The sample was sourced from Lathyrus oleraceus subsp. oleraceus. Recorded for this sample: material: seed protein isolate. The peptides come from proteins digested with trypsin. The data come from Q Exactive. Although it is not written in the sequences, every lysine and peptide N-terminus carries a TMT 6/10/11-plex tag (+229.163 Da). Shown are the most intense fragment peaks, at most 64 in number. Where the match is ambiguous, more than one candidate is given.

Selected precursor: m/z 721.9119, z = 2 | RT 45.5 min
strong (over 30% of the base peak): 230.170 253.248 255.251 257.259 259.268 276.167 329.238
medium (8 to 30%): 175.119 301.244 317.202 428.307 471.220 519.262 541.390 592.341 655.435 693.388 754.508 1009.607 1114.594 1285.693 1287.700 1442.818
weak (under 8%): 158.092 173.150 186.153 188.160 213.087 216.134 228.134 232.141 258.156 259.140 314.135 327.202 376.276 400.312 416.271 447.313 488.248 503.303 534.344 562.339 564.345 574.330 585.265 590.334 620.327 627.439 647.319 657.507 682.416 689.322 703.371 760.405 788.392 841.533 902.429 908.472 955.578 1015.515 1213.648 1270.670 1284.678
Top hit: VVLNVSNPDTR
Conf.: very high, 99%
Lower-ranked matches: none close
Calculated monoisotopic mass: 1441.8092 Da
Share of listed intensity explained: 47%
Bond coverage: 9 of 10
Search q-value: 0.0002
Precursor neutral mass: 1441.809 Da
Stretches of unproven order: P8-D9
Peak annotations: y_1+ +R at 175.119; y_2+ +T at 276.167; y_4+ +PD at 488.248; y_6+ +SN at 689.322; y_7+ +V at 788.392; y_8+ +N at 902.429; y_9+ +L at 1015.515; y_10+ +V at 1114.594; b_1+ +V at 329.238; b_2+ +V at 428.307; b_3+ +L at 541.390; b_4+ +N at 655.435; b_5+ +V at 754.508; b_6+ +S at 841.533; b_7+ +N at 955.578; y_1-NH3+ at 158.092; y_2-H2O+ at 258.156; y_2-NH3+ at 259.140; y_4-NH3+ at 471.220; y_5-NH3+ at 585.265; a_1+ at 301.244; a_2+ at 400.312; a_4+ at 627.439; precursor+ at 1442.818; internal PDT at 314.135; internal VLN at 327.202; intact tag at 230.170